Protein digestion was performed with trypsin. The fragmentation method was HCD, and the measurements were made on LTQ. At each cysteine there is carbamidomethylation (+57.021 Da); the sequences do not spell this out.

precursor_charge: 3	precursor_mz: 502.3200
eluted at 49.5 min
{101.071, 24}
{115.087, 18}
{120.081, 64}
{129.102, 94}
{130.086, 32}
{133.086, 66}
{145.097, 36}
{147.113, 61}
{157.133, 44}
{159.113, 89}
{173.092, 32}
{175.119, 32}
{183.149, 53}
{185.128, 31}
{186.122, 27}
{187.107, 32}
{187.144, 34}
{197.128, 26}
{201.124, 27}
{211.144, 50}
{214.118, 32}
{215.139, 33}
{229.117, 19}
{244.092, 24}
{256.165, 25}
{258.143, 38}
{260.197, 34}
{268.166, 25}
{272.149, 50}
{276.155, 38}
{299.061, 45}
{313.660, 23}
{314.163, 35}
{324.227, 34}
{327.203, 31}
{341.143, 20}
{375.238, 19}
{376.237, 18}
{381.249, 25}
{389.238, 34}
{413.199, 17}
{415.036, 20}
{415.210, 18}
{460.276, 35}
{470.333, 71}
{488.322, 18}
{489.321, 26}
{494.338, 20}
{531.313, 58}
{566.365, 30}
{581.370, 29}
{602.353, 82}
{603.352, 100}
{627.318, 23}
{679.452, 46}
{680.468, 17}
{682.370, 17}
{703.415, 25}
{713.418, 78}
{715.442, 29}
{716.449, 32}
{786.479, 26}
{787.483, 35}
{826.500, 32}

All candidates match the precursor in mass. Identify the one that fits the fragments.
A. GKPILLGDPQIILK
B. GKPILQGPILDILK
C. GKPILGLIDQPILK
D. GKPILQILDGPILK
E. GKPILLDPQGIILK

C fits best.

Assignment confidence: confident, 99%
Ion assignments: imm(Q) = 101.07 | y1-H2O = 129.10 | y1-NH3 = 130.09 | b3-H2O²⁺ = 133.09 | y1 = 147.11 | b2 = 186.12 | y3²⁺ = 187.14 | y2 = 260.20 | int PIL = 324.23 | int DQP = 341.14 | int PILG = 381.25 | y4 = 470.33 | b6 = 566.37 | y5-NH3 = 581.37 | b7 = 679.45 | y6 = 713.42 | y7 = 826.50
Likely also present: LTAEQTAALAAALEK (3+, m/z 500.95): b2 = 215.14 | y2 = 276.16 | y3 = 389.24 | y4 = 460.28 | y5 = 531.31 | y6 = 602.35